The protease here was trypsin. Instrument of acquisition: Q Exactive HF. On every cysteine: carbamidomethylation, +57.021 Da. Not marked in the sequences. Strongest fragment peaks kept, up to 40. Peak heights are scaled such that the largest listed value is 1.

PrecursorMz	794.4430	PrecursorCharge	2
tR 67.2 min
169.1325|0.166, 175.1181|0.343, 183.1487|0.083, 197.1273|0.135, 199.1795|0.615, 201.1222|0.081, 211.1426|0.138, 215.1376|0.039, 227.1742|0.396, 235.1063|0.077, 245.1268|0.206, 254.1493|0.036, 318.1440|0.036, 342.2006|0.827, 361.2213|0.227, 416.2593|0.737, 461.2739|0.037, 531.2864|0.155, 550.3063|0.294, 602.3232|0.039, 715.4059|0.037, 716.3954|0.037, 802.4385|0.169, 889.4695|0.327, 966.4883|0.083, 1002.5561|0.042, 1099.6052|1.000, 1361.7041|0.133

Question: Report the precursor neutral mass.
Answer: (m/z − 1.00728) × 2 = 1586.871 Da.

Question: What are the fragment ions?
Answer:
mz,ion
175.1181,y1
183.1487,internal PL-CO
199.1795,a2
201.1222,internal LS
211.1426,internal PL
227.1742,b2
245.1268,internal FP
342.2006,b3
416.2593,y4
531.2864,y5
550.3063,y11^2+
602.3232,y6
715.4059,y7
802.4385,y8
889.4695,y9
1002.5561,y10
1099.6052,y11
1361.7041,y13

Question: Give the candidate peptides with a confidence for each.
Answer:
1. LIDFPLSSLAN(+0.98)AGIR (99%)

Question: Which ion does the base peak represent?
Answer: The peak at m/z 1099.6052 is the ion y11, which here means the last 11 residues (PLSSLANAGIR), charge 1+.